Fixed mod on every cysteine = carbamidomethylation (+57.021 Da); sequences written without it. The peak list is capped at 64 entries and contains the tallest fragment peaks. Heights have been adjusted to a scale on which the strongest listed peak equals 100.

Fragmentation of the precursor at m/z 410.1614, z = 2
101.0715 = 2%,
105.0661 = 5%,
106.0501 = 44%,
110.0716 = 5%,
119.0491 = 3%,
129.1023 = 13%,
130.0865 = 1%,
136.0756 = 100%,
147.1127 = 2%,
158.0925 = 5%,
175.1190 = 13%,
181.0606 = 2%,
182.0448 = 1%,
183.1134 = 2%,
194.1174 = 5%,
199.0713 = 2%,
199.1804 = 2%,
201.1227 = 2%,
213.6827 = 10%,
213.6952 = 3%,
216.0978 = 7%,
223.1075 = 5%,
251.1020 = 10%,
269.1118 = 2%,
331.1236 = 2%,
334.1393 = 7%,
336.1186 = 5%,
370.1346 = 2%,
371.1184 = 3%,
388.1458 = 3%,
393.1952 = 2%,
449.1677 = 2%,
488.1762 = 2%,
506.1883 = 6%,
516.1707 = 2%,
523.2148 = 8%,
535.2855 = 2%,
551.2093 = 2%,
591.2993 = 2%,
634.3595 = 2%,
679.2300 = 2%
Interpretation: SQDGYYS - very strong, 98%
Chemical formula: C35H46N8O15
Calculated mass: 818.3083 Da
Precursor mass error: -0.0 ppm
Matched intensity: 64%
Bond coverage: 5 of 6
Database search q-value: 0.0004
Species: Mus musculus
Measured neutral mass: 818.308 Da
Order not shown by the fragments: S1-Q2
Matched peaks:
101.0715 = 2% [imm. Q],
105.0661 = 5% [unassigned],
106.0501 = 44% [y1],
110.0716 = 5% [unassigned],
119.0491 = 3% [unassigned],
129.1023 = 13% [unassigned],
130.0865 = 1% [unassigned],
136.0756 = 100% [imm. Y],
147.1127 = 2% [unassigned],
158.0925 = 5% [unassigned],
175.1190 = 13% [unassigned],
181.0606 = 2% [unassigned],
182.0448 = 1% [unassigned],
183.1134 = 2% [unassigned],
194.1174 = 5% [unassigned],
199.0713 = 2% [b2-NH3],
199.1804 = 2% [unassigned],
201.1227 = 2% [unassigned],
213.6827 = 10% [unassigned],
213.6952 = 3% [unassigned],
216.0978 = 7% [b2],
223.1075 = 5% [unassigned],
251.1020 = 10% [y2-H2O],
269.1118 = 2% [y2],
331.1236 = 2% [b3],
334.1393 = 7% [unassigned],
336.1186 = 5% [int. DGY],
370.1346 = 2% [b4-H2O],
371.1184 = 3% [b4-NH3],
388.1458 = 3% [b4],
393.1952 = 2% [unassigned],
449.1677 = 2% [unassigned],
488.1762 = 2% [unassigned],
506.1883 = 6% [unassigned],
516.1707 = 2% [unassigned],
523.2148 = 8% [a5],
535.2855 = 2% [unassigned],
551.2093 = 2% [b5],
591.2993 = 2% [unassigned],
634.3595 = 2% [unassigned],
679.2300 = 2% [unassigned]

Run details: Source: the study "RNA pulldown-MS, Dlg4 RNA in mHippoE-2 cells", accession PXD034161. Source species: Mus musculus. Conditions of this sample: strain: mHippoE-2; material: hippocampal cell line lysate; extract: RNA pulldown, streptavidin-agarose, biotin elution. Cleavage enzyme: trypsin. The instrument was Q Exactive HF.